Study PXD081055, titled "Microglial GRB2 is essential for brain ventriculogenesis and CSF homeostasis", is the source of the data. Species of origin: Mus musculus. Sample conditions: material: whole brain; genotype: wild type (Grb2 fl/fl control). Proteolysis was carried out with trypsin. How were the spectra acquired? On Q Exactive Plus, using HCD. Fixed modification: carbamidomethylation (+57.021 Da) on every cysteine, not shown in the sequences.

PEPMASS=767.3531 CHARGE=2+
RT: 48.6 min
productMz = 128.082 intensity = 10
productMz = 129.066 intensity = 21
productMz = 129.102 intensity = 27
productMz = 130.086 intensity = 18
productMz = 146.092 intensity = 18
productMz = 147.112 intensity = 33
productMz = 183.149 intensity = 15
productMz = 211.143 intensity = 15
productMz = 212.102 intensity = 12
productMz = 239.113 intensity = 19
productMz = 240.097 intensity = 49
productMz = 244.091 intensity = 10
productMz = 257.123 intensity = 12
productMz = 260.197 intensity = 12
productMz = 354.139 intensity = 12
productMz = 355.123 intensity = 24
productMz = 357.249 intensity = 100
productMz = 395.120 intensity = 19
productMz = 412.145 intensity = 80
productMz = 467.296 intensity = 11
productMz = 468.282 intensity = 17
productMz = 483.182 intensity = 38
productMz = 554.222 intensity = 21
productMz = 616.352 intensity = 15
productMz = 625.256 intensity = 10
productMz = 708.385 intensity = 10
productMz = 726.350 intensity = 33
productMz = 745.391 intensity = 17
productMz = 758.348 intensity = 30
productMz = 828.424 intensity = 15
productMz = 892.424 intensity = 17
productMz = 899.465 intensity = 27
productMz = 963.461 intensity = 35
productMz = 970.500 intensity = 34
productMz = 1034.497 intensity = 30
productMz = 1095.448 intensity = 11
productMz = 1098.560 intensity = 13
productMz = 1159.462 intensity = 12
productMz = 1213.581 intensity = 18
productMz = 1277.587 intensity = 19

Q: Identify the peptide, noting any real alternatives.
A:
#1 QQDGAAAM(ox)EMQPLK [very strong, 99%]

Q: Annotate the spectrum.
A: y1 +K 147.112; y2 +L 260.197; y3 +P 357.249; y5 +MQ 616.352; y6 +E 745.391; y7 +M(ox) 892.424; y8 +A 963.461; y9 +A 1034.497; y12 +DGA 1277.587; b2 +QQ 257.123; y1-H2O 129.102; y1-NH3 130.086; y4-H2O 467.296; y4-NH3 468.282; y7-CH4SO 828.424; y8-CH4SO 899.465; y9-CH4SO 970.500; y11-CH4SO 1098.560; y12-CH4SO 1213.581; b2-H2O 239.113; b2-NH3 240.097; b3-H2O 354.139; b3-NH3 355.123; b4-NH3 412.145; b5-NH3 483.182; b6-NH3 554.222; b7-NH3 625.256; p-H2O++ 758.348; internal GA 129.066; internal PL-CO 183.149; internal PL 211.143; internal QD 244.091